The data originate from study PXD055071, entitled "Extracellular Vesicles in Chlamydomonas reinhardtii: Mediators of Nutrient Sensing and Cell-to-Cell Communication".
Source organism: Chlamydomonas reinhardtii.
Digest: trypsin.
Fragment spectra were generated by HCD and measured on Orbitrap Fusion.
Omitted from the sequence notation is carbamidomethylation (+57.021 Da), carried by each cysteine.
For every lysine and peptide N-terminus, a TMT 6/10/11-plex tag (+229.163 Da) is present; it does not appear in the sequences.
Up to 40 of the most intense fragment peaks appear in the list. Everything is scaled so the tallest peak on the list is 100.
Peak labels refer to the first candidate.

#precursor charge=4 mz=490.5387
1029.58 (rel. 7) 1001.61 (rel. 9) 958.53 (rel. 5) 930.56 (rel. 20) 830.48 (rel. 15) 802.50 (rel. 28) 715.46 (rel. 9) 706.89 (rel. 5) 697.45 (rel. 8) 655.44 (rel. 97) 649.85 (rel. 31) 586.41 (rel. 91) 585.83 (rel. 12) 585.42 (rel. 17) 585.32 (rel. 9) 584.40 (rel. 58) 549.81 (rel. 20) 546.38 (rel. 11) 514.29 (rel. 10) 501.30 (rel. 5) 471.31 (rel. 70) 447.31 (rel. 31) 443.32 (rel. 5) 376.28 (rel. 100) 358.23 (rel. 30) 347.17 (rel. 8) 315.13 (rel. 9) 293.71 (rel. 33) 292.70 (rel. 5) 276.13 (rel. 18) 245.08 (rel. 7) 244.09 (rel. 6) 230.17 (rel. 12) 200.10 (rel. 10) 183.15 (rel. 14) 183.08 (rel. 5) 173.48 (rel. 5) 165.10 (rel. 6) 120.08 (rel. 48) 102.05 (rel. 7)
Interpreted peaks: 376.28 is y1 | 586.41 is y3 | 293.71 is y3^2+ | 715.46 is y4 | 830.48 is y5 | 958.53 is y6 | 1029.58 is y7 | 358.23 is b1 | 471.31 is b2 | 584.40 is b3 | 655.44 is b4 | 802.50 is b5 | 930.56 is b6 | 1001.61 is b7 | 697.45 is y4-18 | 443.32 is a2 | 200.10 is int(QA) | 244.09 is int(QD) | 245.08 is int(DE) | 276.13 is int(FQ) | 315.13 is int(AQD) | 347.17 is int(AFQ) | 102.05 is imm E | 120.08 is imm F | 230.17 is cleaved tag
Sequences that fit: {"QLLAFQAQDEPIK": "99%"}
Elemental formula: C84[13C]8H149N19[15N]2O25; Error: +0.7 ppm; Cleavages seen: 11 of 12; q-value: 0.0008; Neutral mass: 1958.126 Da